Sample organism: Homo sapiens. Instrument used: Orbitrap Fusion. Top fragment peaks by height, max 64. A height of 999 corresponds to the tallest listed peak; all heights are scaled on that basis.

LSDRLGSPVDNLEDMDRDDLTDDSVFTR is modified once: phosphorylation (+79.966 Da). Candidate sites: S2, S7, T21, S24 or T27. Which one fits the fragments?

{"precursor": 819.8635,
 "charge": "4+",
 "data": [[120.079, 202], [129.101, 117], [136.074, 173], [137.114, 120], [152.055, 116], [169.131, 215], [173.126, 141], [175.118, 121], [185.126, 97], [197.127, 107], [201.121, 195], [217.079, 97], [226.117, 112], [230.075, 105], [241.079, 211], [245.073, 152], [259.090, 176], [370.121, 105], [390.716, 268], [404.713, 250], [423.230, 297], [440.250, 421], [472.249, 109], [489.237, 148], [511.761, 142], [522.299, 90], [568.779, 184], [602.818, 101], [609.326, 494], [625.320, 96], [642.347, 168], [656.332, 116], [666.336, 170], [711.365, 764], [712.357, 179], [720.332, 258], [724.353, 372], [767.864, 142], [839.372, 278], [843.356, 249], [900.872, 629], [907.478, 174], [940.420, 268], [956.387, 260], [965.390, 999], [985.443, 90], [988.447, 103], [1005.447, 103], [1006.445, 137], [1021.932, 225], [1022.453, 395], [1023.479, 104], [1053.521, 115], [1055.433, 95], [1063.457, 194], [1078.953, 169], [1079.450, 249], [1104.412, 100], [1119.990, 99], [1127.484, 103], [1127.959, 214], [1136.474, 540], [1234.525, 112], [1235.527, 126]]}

The modification sits at S7, so the peptide is LSDRLGS(+79.97)PVDNLEDMDRDDLTDDSVFTR. Placement on S7 fits b2 at 201.121, b4 at 472.249 and b6 at 642.347; placement on S2 does not. The modification must be on S7, not on T21, to fit y15^2 at 900.872, y16^2 at 965.390 and y19^2 at 1136.474. The signal assigned to y15^2 at 900.872, y16^2 at 965.390 and y19^2 at 1136.474 is compatible with S7 and not with S24.

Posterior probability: 99%
Labelled peaks:
- 120.079: imm. F
- 169.131: internal-PV-CO
- 173.126: a2
- 175.118: y1
- 197.127: internal-PV
- 201.121: b2
- 217.079: internal-TD
- 230.075: internal-DN
- 245.073: internal-ED
- 404.713: b8-H3PO4^2
- 423.230: y3
- 472.249: b4
- 511.761: b10-H3PO4^2
- 522.299: y4
- 568.779: b11-H3PO4^2
- 609.326: y5
- 625.320: b6-NH3
- 642.347: b6
- 711.365: b7-H3PO4
- 712.357: b7-H3PO4+i
- 720.332: y12^2
- 724.353: y6
- 839.372: y7
- 843.356: y14^2
- 900.872: y15^2
- 907.478: b9-H3PO4
- 940.420: y8
- 956.387: y16-H2O^2
- 965.390: y16^2
- 988.447: b9-NH3
- 1005.447: b9
- 1021.932: y17^2
- 1053.521: y9
- 1063.457: b19-H3PO4^2
- 1078.953: y18^2
- 1079.450: y18^2+i
- 1119.990: b20-H3PO4^2
- 1127.484: y19-H2O^2
- 1127.959: y19-NH3^2
- 1136.474: y19^2
- 1234.525: b11
- 1235.527: b11+i